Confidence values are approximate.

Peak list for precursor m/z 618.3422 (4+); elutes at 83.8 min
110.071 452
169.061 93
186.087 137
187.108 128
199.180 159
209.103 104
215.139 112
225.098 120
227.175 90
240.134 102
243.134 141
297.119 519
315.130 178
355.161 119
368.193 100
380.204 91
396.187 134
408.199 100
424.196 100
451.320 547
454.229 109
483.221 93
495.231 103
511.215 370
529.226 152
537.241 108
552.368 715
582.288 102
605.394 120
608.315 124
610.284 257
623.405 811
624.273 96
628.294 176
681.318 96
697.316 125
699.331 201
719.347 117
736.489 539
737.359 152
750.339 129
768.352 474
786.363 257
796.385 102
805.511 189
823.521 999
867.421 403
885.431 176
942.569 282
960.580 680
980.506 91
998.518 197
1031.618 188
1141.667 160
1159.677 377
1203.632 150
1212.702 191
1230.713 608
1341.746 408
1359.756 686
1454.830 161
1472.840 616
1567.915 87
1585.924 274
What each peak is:
451.320 → y1
552.368 → y2
623.405 → y3
736.489 → y4
823.521 → y5
960.580 → y6
1031.618 → y7
1159.677 → y9
1230.713 → y10
1359.756 → y11
1472.840 → y12
1585.924 → y13
315.130 → b3
529.226 → b5
628.294 → b6
699.331 → b7
786.363 → b8
885.431 → b9
998.518 → b10
605.394 → y3-H2O
805.511 → y5-H2O
942.569 → y6-H2O
1141.667 → y9-H2O
1212.702 → y10-H2O
1341.746 → y11-H2O
1454.830 → y12-H2O
1567.915 → y13-H2O
169.061 → b2-H2O
297.119 → b3-H2O
396.187 → b4-H2O
511.215 → b5-H2O
610.284 → b6-H2O
681.318 → b7-H2O
768.352 → b8-H2O
867.421 → b9-H2O
980.506 → b10-H2O
186.087 → int. GQ
187.108 → int. SV
199.180 → int. LL-CO
209.103 → int. AH
215.139 → int. LE-CO
225.098 → int. HS
227.175 → int. LL
243.134 → int. LE
110.071 → immonium H
Top hit: EGQVDVASVLLEAGAAHSLATK[TMTpro]
Probability correct: 0.99
Runners-up: none
Mods: a TMTpro tag on K22; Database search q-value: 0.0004; Observed mass: 2469.340 Da

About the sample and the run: Organism(s): Rattus norvegicus. Sample conditions: material: hippocampus; time: young adult (8 weeks old at start); tmt mix: ethanol gavage and water gavage rats; fraction: 23. The digesting enzyme was trypsin. What were the spectra measured on? Q Exactive HF.